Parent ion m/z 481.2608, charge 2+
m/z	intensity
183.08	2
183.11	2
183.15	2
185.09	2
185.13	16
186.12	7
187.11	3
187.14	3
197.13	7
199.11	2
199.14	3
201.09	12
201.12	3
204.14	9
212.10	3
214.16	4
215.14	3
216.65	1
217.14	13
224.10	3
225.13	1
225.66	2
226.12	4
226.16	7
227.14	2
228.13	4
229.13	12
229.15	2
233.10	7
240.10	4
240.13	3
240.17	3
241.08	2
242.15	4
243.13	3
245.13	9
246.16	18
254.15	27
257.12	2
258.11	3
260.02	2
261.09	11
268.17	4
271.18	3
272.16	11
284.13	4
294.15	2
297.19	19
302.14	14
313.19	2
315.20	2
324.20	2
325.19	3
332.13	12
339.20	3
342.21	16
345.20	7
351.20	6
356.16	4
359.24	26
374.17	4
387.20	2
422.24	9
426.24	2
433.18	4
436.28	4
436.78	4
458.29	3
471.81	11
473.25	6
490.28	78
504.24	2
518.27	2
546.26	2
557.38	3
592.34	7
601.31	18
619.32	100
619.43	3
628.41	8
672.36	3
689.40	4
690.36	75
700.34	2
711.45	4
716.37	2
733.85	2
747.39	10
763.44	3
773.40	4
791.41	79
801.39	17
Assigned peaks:
246.16 → y2
359.24 → y3
490.28 → y4
619.32 → y5
690.36 → y6
791.41 → y7
272.16 → b3
716.37 → b7
229.13 → y2-NH3
342.21 → y3-NH3
601.31 → y5-H2O
672.36 → y6-H2O
773.40 → y7-H2O
387.20 → y7-H2O++
254.15 → b3-H2O
325.19 → b4-H2O
183.08 → int. AE-H2O
185.13 → int. LA
187.14 → int. LT-CO
197.13 → int. LT-H2O
201.09 → int. AE
215.14 → int. LT
217.14 → int. ML-CO
233.10 → int. EM-CO
245.13 → int. ML
261.09 → int. EM
284.13 → int. TAE-H2O
302.14 → int. TAE
332.13 → int. AEM
356.16 → int. EML-H2O
374.17 → int. EML
433.18 → int. TAEM
Sequence: GLTAEMLAR
Chance of being right: 0.99
Competing matches: none found
PTMs: none
Calculated mass: 960.5063 Da
Precursor mass error: +0.8 ppm
Explained intensity: 71%
Bond coverage: 6 of 8
Cleavage: one end was not made by the enzyme

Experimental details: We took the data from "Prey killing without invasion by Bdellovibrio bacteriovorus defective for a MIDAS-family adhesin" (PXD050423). Sample conditions: organism: Escherichia coli prey with Bdellovibrio bacteriovorus predator; strain: B. bacteriovorus HD100 Δbd0875 on E. coli S17-1; material: empty bdelloplasts enriched by Percoll gradient; genotype: predator deletion of bd0875 (MIDAS adhesin). The enzyme used for digestion was trypsin. Instrument used: Q Exactive. Fragmentation used: HCD.